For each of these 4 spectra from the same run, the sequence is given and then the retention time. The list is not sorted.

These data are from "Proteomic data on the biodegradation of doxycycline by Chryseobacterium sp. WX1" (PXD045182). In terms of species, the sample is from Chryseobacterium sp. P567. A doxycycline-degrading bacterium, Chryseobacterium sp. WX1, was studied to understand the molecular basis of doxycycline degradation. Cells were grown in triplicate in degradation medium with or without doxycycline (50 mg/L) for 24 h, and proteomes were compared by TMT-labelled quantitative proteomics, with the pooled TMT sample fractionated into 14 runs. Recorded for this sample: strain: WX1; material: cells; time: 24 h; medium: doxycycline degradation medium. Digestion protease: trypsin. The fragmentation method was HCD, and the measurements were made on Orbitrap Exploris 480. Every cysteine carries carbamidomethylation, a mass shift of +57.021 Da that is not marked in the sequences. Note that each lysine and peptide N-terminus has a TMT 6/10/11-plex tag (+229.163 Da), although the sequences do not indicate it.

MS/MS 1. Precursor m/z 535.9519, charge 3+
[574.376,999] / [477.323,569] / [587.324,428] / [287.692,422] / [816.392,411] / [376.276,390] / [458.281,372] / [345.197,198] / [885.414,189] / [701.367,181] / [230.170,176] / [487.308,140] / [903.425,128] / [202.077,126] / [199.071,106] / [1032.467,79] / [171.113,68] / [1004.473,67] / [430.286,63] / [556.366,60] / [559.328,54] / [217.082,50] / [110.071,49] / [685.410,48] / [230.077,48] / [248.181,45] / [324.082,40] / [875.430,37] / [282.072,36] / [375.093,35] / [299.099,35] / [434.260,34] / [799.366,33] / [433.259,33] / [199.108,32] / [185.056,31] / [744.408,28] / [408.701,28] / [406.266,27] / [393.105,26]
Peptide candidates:
#1 DLENDSEPTK (near certain)
What each peak is: internal PT-CO at 171.113 | internal SE-H2O at 199.071 | internal PT at 199.108 | internal SE at 217.082 | internal ND at 230.077 | cleaved tag at 230.170 | y3++ at 287.692 | b1 at 345.197 | y1 at 376.276 | a2 at 430.286 | b2 at 458.281 | y2 at 477.323 | y3-H2O at 556.366 | a3 at 559.328 | y3 at 574.376 | b3 at 587.324 | y4-H2O at 685.410 | b4 at 701.367 | b5-NH3 at 799.366 | b5 at 816.392 | a6 at 875.430 | b6-H2O at 885.414 | b6 at 903.425 | a7 at 1004.473 | b7 at 1032.467
Recorded at 18.1 min

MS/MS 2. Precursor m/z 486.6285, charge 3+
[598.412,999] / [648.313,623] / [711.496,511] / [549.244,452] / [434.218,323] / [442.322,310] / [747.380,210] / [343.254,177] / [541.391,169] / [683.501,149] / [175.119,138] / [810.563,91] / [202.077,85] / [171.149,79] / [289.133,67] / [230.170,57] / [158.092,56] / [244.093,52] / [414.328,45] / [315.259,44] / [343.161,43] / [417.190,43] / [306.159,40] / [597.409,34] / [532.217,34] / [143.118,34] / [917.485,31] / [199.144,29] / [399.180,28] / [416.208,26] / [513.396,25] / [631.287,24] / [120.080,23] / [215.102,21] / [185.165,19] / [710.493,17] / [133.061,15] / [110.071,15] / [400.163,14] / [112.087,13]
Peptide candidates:
#1 LVVGLVVDQMR (near certain)
What each peak is: Imm-R-NH3 at 112.087 | y1-NH3 at 158.092 | internal VV-CO at 171.149 | y1 at 175.119 | internal VV at 199.144 | internal VD at 215.102 | cleaved tag at 230.170 | internal DQ at 244.093 | y2-NH3 at 289.133 | y2 at 306.159 | a1 at 315.259 | internal VDQ at 343.161 | b1 at 343.254 | a2 at 414.328 | y3-H2O at 416.208 | y3-NH3 at 417.190 | y3 at 434.218 | b2 at 442.322 | a3 at 513.396 | y4-NH3 at 532.217 | b3 at 541.391 | y4 at 549.244 | b4 at 598.412 | y5-NH3 at 631.287 | y5 at 648.313 | a5 at 683.501 | b5 at 711.496 | y6 at 747.380 | b6 at 810.563 | y8 at 917.485
Recorded at 41.1 min

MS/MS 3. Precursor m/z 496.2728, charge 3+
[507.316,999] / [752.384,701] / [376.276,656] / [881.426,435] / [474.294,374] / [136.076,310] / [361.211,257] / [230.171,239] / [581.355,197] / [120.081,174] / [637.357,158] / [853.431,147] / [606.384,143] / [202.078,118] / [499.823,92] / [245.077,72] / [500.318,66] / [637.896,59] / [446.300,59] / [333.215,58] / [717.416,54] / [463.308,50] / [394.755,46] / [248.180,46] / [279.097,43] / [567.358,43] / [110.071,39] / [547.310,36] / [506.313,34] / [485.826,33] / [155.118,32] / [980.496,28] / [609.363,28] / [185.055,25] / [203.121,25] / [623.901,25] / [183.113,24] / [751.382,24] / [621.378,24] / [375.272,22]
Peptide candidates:
#1 MIYDEVMK (near certain)
What each peak is: Imm-Y at 136.076 | cleaved tag at 230.171 | internal DE at 245.077 | internal YD at 279.097 | a1 at 333.215 | b1 at 361.211 | y1 at 376.276 | a2 at 446.300 | b2 at 474.294 | y2 at 507.316 | y3 at 606.384 | a3 at 609.363 | b3 at 637.357 | y4-H2O at 717.416 | b4 at 752.384 | a5 at 853.431 | b5 at 881.426 | b6 at 980.496
Recorded at 34.0 min

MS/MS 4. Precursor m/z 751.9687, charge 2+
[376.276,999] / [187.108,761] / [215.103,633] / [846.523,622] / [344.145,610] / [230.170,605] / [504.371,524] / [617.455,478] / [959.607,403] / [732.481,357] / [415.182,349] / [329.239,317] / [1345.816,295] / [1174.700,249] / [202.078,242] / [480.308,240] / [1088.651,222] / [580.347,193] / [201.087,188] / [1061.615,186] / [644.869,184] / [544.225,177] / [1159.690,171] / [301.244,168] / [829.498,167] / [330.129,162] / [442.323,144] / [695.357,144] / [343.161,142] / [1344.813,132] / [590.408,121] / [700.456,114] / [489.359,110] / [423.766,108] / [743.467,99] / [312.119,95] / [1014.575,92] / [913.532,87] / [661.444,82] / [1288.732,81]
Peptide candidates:
#1 VLGTQNATLK (near certain)
What each peak is: cleaved tag at 230.170 | a1 at 301.244 | b1 at 329.239 | y1 at 376.276 | b2 at 442.323 | y2 at 489.359 | y3 at 590.408 | y4 at 661.444 | b7 at 913.532 | b8 at 1014.575 | y8 at 1061.615 | y9 at 1174.700
Recorded at 27.4 min